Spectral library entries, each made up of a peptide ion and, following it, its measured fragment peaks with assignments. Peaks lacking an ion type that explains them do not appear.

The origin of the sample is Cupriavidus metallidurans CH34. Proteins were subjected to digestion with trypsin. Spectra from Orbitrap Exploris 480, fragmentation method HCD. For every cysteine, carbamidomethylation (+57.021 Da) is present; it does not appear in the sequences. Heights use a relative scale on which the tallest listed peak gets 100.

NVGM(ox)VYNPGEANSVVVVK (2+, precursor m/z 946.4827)
186.1224	37	a2
214.1190	35	b2
246.1806	22	y2
271.1395	49	b3
284.1241	9	int. PGE
304.1324	48	int. VGM(ox)
345.2502	11	y3
418.1747	59	b4
444.3179	22	y4
489.2497	17	a5
500.2173	10	b5-NH3
517.2410	24	b5
630.4199	18	y6
680.3041	15	b6
744.4535	8	y7
1001.5507	8	y10
1098.6080	100	y11
1212.6588	34	y12
1375.7101	23	y13
1376.7159	29	y13 M+1
Probability correct: 0.99

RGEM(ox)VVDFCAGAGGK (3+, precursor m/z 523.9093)
245.6075	50	b4 2+
261.1563	52	y3
343.1715	38	b3
389.2124	39	y5
460.2506	67	y6
490.2082	100	b4
561.2803	73	a5
589.2704	89	b5
620.2745	55	y7
688.3390	25	b6
739.3708	35	b7-CH4SO
785.3479	34	b7-H2O
803.3750	53	b7
882.3782	45	y9
Probability correct: 0.99